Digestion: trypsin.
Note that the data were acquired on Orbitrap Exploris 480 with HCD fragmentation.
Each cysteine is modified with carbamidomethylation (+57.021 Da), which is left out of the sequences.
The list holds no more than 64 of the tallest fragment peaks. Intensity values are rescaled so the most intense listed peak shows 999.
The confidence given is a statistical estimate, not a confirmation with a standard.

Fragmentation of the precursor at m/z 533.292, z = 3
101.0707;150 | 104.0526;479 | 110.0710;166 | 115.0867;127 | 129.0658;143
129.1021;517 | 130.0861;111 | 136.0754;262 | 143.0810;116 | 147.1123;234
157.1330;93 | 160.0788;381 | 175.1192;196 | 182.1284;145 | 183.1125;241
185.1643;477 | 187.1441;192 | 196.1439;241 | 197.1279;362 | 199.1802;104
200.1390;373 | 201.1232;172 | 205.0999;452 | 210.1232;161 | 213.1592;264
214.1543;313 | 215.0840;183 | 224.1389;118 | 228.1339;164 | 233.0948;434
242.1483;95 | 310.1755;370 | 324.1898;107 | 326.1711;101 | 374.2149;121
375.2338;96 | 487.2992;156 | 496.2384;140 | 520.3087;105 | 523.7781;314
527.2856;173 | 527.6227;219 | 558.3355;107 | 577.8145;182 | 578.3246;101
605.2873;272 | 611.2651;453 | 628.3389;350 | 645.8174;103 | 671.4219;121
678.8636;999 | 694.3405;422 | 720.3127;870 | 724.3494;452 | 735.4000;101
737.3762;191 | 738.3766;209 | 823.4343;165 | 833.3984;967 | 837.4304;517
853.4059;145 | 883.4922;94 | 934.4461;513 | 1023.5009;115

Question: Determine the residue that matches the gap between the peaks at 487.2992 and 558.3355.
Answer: Between the peaks lies a gap of 71.0363, matching alanine (A), for which the residue mass is 71.0371.

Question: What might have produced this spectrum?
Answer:
1. QITTDRPDLALQAR (0.99)

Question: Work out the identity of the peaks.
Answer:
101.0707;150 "a1" | 104.0526;479 "unknown" | 110.0710;166 "unknown" | 115.0867;127 "unknown" | 129.0658;143 "unknown"
129.1021;517 "unknown" | 130.0861;111 "unknown" | 136.0754;262 "unknown" | 143.0810;116 "unknown" | 147.1123;234 "unknown"
157.1330;93 "unknown" | 160.0788;381 "unknown" | 175.1192;196 "y1" | 182.1284;145 "unknown" | 183.1125;241 "unknown"
185.1643;477 "unknown" | 187.1441;192 "unknown" | 196.1439;241 "unknown" | 197.1279;362 "unknown" | 199.1802;104 "unknown"
200.1390;373 "unknown" | 201.1232;172 "unknown" | 205.0999;452 "unknown" | 210.1232;161 "unknown" | 213.1592;264 "unknown"
214.1543;313 "a2" | 215.0840;183 "unknown" | 224.1389;118 "b2-H2O" | 228.1339;164 "unknown" | 233.0948;434 "unknown"
242.1483;95 "b2" | 310.1755;370 "unknown" | 324.1898;107 "unknown" | 326.1711;101 "b3-NH3" | 374.2149;121 "y3"
375.2338;96 "unknown" | 487.2992;156 "y4" | 496.2384;140 "unknown" | 520.3087;105 "y9++" | 523.7781;314 "unknown"
527.2856;173 "precursor-H2O+++" | 527.6227;219 "precursor-NH3+++" | 558.3355;107 "y5" | 577.8145;182 "y10++" | 578.3246;101 "unknown"
605.2873;272 "unknown" | 611.2651;453 "unknown" | 628.3389;350 "y11++" | 645.8174;103 "unknown" | 671.4219;121 "y6"
678.8636;999 "y12++" | 694.3405;422 "unknown" | 720.3127;870 "unknown" | 724.3494;452 "unknown" | 735.4000;101 "y13++"
737.3762;191 "unknown" | 738.3766;209 "unknown" | 823.4343;165 "unknown" | 833.3984;967 "unknown" | 837.4304;517 "unknown"
853.4059;145 "unknown" | 883.4922;94 "y8" | 934.4461;513 "unknown" | 1023.5009;115 "b9-NH3"
Probably co-isolated: MTIDDDLSR (2+, m/z 533.25): 233.0948 -> b2, 375.2338 -> y3, 605.2873 -> y5, 720.3127 -> y6, 833.3984 -> y7, 934.4461 -> y8